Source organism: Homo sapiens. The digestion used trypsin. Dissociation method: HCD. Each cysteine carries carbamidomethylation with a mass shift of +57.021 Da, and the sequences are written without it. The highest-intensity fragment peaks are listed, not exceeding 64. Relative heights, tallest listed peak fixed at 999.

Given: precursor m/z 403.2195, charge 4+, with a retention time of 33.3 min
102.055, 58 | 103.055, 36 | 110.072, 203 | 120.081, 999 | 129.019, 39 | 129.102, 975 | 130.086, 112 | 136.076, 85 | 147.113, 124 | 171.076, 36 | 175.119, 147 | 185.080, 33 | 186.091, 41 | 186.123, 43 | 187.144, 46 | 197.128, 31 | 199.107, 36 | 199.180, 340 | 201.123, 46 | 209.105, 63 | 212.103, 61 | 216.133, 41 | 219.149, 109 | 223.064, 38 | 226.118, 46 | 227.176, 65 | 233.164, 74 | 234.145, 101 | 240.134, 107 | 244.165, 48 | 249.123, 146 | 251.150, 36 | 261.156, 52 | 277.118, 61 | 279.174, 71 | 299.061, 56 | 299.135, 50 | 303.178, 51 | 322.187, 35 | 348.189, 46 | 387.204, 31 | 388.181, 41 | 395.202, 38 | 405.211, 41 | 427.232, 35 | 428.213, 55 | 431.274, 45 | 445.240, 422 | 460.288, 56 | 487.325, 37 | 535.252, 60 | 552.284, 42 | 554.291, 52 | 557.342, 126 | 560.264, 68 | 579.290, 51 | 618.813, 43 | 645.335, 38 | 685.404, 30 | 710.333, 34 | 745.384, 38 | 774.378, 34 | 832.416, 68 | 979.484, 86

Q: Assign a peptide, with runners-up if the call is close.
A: LIFEKFSGKDPNSK, near certain, 99%

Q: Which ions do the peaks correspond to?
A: 102.055 [imm. E]; 120.081 [imm. F]; 129.102 [y1-H2O]; 130.086 [y1-NH3]; 147.113 [y1]; 186.123 [internal GK]; 199.180 [a2]; 212.103 [internal PN]; 216.133 [y2-H2O]; 227.176 [b2]; 234.145 [y2]; 249.123 [internal FE-CO]; 277.118 [internal FE]; 299.135 [internal PNS]; 348.189 [y3]; 387.204 [internal FEK-H2O]; 388.181 [internal SGKD]; 405.211 [internal FEK]; 427.232 [y4-H2O]; 428.213 [y4-NH3]; 445.240 [y4]; 552.284 [internal FEKF]; 554.291 [y10++]; 560.264 [y5]; 618.813 [y11++]; 745.384 [y7]; 832.416 [y8]; 979.484 [y9]

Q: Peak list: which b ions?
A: b2.